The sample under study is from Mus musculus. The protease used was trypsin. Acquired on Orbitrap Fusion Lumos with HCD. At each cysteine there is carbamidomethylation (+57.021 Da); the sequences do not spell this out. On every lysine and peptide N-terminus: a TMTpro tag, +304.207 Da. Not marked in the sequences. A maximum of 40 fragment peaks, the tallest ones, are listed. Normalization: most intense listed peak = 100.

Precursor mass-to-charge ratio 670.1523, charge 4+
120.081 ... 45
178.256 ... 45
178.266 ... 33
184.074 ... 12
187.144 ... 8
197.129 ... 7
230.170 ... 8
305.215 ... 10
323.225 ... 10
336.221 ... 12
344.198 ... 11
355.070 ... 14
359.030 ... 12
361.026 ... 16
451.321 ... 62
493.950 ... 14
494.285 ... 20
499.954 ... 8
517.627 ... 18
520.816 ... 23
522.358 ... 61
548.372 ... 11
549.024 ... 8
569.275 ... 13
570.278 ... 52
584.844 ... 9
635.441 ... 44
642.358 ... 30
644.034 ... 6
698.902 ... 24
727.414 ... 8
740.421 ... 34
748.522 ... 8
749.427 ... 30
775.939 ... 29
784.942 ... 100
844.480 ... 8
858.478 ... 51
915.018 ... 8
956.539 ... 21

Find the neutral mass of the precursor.
M = (m/z − 1.00728) × 4 = 2676.580 Da.

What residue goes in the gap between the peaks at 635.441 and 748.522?
The distance between the peaks is 113.081, which fits the residue mass of leucine or isoleucine (L/I), 113.084.

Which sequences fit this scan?
TKSN[Deamidated]GADLTAFLTLLAK
Posterior probability: 95%

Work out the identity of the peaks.
| m/z | ion |
|---|---|
| 120.081 | imm(F) |
| 305.215 | whole tag |
| 451.321 | y1 |
| 520.816 | b4²⁺ |
| 522.358 | y2 |
| 584.844 | b6²⁺ |
| 635.441 | y3 |
| 642.358 | b7²⁺ |
| 698.902 | b8²⁺ |
| 740.421 | b9-H2O²⁺ |
| 748.522 | y4 |
| 749.427 | b9²⁺ |
| 775.939 | b10-H2O²⁺ |
| 784.942 | b10²⁺ |
| 858.478 | b11²⁺ |
| 915.018 | b12²⁺ |
| 956.539 | b13-H2O²⁺ |

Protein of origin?
Spectrin alpha chain, erythrocytic 1 (Spta1, P08032), residues 1949 to 1965.

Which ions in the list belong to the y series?
y1, y2, y3 and y4.

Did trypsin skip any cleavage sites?
Count: 1. Location: after K2.

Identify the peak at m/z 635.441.
The ion at m/z 635.441 is y3, corresponding to the last 3 residues (LAK), charge 1+.